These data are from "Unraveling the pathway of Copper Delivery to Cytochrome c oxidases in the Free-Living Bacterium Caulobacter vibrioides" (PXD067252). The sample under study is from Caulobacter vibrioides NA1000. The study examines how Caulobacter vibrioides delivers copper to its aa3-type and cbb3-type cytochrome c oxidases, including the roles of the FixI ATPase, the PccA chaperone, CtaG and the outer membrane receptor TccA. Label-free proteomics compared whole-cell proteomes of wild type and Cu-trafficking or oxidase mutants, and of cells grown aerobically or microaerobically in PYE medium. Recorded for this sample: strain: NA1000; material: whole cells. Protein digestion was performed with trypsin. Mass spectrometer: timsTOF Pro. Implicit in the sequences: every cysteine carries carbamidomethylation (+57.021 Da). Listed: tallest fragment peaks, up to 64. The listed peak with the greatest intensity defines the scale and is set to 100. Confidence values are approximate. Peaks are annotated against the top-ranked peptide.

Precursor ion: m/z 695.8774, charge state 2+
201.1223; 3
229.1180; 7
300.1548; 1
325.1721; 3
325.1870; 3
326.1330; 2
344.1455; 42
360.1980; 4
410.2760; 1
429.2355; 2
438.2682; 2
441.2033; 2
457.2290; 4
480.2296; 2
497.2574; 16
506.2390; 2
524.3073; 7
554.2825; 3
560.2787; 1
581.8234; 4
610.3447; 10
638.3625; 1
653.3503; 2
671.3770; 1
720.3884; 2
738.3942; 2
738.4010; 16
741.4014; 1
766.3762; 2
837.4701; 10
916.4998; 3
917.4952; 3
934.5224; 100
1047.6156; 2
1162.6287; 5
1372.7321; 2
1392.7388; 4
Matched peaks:
- y3, 360.1980
- y4, 497.2574
- y5, 610.3447
- y6, 738.4010
- y7, 837.4701
- y8, 934.5224
- y9, 1047.6156
- y9^2, 524.3073
- y10, 1162.6287
- y10^2, 581.8234
- y11^2, 638.3625
- b2, 229.1180
- b3, 344.1455
- b4, 457.2290
- b5, 554.2825
- b6, 653.3503
- y4-17, 480.2296
- y8-17, 917.4952
- b3-18, 326.1330
- a2, 201.1223
- a4, 429.2355
- int(PVQ), 325.1870
- int(LPVQ), 438.2682
Candidates:
* DLDLPVQIHNAR 99%
Chemical formula: C60H99N19O19; Calculated mass: 1389.7365 Da; Share of listed intensity explained: 90%; Cleavages seen: 9 of 11; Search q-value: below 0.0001; From protein: Ribosomal RNA small subunit methyltransferase G (rsmG, B8GW32); Location: 123-134; Species: Caulobacter vibrioides; Measured neutral mass: 1389.740 Da; Residues the ladder does not order: N10-R12